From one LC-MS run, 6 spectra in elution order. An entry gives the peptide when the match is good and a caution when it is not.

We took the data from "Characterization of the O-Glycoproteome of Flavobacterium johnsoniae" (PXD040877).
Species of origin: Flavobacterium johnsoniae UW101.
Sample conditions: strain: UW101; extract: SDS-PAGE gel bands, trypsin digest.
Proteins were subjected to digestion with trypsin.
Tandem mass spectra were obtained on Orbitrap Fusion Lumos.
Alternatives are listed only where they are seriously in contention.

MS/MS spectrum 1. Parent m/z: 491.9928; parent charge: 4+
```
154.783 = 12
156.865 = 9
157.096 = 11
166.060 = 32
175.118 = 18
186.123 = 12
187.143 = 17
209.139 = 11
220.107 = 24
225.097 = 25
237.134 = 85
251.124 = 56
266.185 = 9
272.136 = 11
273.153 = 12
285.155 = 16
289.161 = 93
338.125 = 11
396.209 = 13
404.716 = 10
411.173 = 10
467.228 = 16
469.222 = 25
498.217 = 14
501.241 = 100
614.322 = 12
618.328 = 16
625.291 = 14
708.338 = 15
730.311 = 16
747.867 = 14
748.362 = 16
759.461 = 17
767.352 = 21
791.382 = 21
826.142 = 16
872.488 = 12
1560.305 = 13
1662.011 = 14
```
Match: VHFSDGSVHQEKLPDNR (0.99)
Backbone bonds with an ion: 9 of 16; Source protein: DUF3570 domain-containing protein (Fjoh_4468, A5FBF5); Order not shown by the fragments: D5-S7, V8-K12, P14-D15
Explained peaks:
  501.241 y4
  289.161 y2
  237.134 b2
  251.124 y4^2
  791.382 y14^2
  175.118 y1
  467.228 y16^4
  730.311 b7
  618.328 y10^2
  748.362 y13^2 iso1
  747.867 y13^2
  614.322 y5
  209.139 a2
  272.136 y2-NH3

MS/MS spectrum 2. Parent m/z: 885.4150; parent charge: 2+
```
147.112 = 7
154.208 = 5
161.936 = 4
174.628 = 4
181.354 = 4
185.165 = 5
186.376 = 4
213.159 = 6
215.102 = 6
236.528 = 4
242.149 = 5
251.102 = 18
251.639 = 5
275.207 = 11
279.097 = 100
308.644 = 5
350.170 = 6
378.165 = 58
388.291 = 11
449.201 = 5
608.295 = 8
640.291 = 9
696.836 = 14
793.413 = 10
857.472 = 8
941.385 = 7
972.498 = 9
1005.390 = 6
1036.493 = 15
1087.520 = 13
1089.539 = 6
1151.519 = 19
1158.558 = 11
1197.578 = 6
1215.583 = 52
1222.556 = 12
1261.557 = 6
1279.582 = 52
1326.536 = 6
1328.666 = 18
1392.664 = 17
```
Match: YDVLGADDQEM(ox)ELKK (0.99)
Backbone bonds with an ion: 10 of 14; Source protein: Cytochrome c, class I (Fjoh_2538, A5FGW1); Order not shown by the fragments: Y1-D2, D8-Q9, E10-E12
Explained peaks:
  279.097 b2
  378.165 b3
  1215.583 y11-CH4SO
  1279.582 y11
  1151.519 y9
  1328.666 y12-CH4SO
  251.102 a2
  1392.664 y12
  1036.493 y8
  696.836 y12^2
  1087.520 y9-CH4SO
  1222.556 y10
  388.291 y3
  275.207 y2
  1158.558 y10-CH4SO
  793.413 y6
  640.291 y11^2
  972.498 y8-CH4SO
  608.295 y11-CH4SO^2
  857.472 y7-CH4SO
  147.112 y1
  350.170 a3
  215.102 internal-DV
  213.159 internal-VL
  185.165 internal-VL-CO
  242.149 internal-LGA

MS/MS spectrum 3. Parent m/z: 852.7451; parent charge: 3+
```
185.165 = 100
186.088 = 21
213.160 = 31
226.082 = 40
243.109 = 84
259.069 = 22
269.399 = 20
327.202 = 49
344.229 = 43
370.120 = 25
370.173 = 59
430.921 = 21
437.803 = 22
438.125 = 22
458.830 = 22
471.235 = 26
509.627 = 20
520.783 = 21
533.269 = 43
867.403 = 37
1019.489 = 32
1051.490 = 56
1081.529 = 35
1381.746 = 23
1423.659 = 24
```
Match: LVNQPSANPVNYNNLM(ox)THWEAK (0.60); alternatively another sequence or form (0.40)
Explained peaks:
  185.165 a2
  370.173 internal-PSAN
  1051.490 y18^2
  327.202 b3
  533.269 y4
  1019.489 y18-CH4SO^2
  213.160 b2

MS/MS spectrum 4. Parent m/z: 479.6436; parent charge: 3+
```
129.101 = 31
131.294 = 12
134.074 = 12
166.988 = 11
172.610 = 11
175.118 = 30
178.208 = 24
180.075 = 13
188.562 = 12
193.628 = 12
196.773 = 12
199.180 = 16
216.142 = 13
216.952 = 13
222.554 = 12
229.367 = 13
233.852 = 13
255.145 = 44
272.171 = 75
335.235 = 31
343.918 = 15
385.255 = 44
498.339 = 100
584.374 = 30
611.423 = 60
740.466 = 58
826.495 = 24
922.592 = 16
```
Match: IKKDVIEILIPR (0.99)
Backbone bonds with an ion: 7 of 11; Source protein: S-adenosylmethionine synthase (metK, A5FJU1); Order not shown by the fragments: I1-V5
Explained peaks:
  498.339 y4
  272.171 y2
  611.423 y5
  740.466 y6
  255.145 y2-NH3
  385.255 y3
  175.118 y1
  584.374 b5
  826.495 b7

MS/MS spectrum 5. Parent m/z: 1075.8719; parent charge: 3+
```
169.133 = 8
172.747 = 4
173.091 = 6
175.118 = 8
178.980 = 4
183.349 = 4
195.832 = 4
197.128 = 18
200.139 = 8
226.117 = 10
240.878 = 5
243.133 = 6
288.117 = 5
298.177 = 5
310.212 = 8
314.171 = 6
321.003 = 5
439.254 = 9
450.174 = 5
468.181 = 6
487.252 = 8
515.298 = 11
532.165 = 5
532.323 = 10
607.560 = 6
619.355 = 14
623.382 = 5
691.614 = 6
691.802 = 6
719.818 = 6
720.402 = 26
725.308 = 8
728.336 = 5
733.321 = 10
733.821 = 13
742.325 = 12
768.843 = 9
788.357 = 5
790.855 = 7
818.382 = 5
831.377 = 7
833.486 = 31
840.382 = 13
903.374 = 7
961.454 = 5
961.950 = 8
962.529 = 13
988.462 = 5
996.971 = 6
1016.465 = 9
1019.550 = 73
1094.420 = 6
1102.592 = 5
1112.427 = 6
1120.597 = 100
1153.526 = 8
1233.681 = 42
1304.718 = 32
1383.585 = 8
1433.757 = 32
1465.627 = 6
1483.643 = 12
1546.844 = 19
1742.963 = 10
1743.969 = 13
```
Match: ATAKDWDDLHDNTPVIEAITGEITSPLFR (0.99)
Backbone bonds with an ion: 21 of 28; Source protein: Hypothetical lipoprotein (Fjoh_2891, A5FFW4); Order not shown by the fragments: A1-T2, A3-D5, W6-D7, D11-N12, P26-F28
Explained peaks:
  1120.597 y10
  1019.550 y9
  1233.681 y11
  1433.757 y13
  1304.718 y12
  833.486 y7
  720.402 y6
  1546.844 y14
  197.128 internal-PV
  619.355 y5
  733.821 b13-H2O^2 iso1
  840.382 b15^2
  1743.969 y16 iso1
  962.529 y8
  1483.643 b13
  742.325 b13^2
  515.298 y4-NH3
  733.321 b13-H2O^2
  532.323 y4
  226.117 b3-H2O
  1742.963 y16
  439.254 internal-PVIE
  1016.465 b9
  169.133 internal-PV-CO
  175.118 y1
  961.950 b17^2 iso1
  487.252 b5
  200.139 internal-AK
  1153.526 b10
  310.212 internal-PVI
  831.377 b15-H2O^2
  903.374 b8
  790.855 b14^2
  691.802 b12^2
  314.171 internal-IEA
  996.971 b18^2
  468.181 internal-HDNT
  1465.627 b13-H2O
  173.091 b2
  243.133 internal-IE
  788.357 b7
  961.454 b17^2
  1102.592 y10-H2O
  988.462 b18-NH3^2
  288.117 internal-TGE
  532.165 internal-DWDD
  298.177 internal-TPV

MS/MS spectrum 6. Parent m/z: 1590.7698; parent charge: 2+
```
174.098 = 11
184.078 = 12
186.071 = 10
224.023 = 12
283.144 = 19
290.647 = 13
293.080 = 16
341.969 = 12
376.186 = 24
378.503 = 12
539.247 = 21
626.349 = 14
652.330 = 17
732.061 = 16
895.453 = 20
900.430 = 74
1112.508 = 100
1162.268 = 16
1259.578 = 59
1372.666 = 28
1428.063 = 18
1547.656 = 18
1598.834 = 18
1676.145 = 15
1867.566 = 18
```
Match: DIFYLSGVDQEESVLLLFPDAPYEHQR (0.90)
Backbone bonds with an ion: 9 of 26; Source protein: Xaa-Pro aminopeptidase (Fjoh_0688, A5FM47); Order not shown by the fragments: D1-F3, S6-V8, D9-V14, P19-D20, A21-R27
Explained peaks:
  1112.508 y9
  900.430 y7
  1259.578 y10
  1372.666 y11
  376.186 b3
  539.247 b4
  895.453 b8
  1598.834 y13
  652.330 b5